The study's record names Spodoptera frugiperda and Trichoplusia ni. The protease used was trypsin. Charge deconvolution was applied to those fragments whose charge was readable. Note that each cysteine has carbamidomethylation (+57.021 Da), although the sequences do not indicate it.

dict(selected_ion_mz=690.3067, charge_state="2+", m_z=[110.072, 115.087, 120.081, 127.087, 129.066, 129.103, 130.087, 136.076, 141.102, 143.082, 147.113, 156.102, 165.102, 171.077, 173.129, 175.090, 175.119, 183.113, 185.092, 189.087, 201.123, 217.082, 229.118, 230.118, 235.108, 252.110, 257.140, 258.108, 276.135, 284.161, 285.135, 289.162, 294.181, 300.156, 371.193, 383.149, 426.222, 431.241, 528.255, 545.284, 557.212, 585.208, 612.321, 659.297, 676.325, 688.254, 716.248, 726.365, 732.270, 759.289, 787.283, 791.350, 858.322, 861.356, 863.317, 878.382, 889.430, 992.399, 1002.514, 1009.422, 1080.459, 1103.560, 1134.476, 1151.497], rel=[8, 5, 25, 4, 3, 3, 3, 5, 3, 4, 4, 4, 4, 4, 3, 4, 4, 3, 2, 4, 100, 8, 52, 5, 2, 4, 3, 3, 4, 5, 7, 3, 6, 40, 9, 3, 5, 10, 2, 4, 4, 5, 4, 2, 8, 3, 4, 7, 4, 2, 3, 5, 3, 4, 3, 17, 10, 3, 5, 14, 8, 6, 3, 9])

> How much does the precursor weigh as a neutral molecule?
Take the m/z, subtract 1.00728, multiply what remains by 2, and you get 1378.599 Da.

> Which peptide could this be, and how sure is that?
DIAAMSDMNHFK - 99%

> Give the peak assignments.
m/z 110.072: immonium H
m/z 115.087: AA-CO internal
m/z 120.081: immonium F
m/z 129.103: y1-H2O
m/z 130.087: y1-NH3
m/z 143.082: AA internal
m/z 147.113: y1
m/z 201.123: a2
m/z 229.118: b2
m/z 252.110: NH internal
m/z 257.140: HF-CO internal
m/z 285.135: HF internal
m/z 294.181: y2
m/z 300.156: b3
m/z 371.193: b4
m/z 383.149: MNH internal
m/z 431.241: y3
m/z 528.255: y4-NH3
m/z 545.284: y4
m/z 659.297: y5-NH3
m/z 676.325: y5
m/z 791.350: y6
m/z 861.356: y7-NH3
m/z 878.382: y7
m/z 992.399: y8-NH3
m/z 1009.422: y8
m/z 1080.459: y9
m/z 1134.476: y10-NH3
m/z 1151.497: y10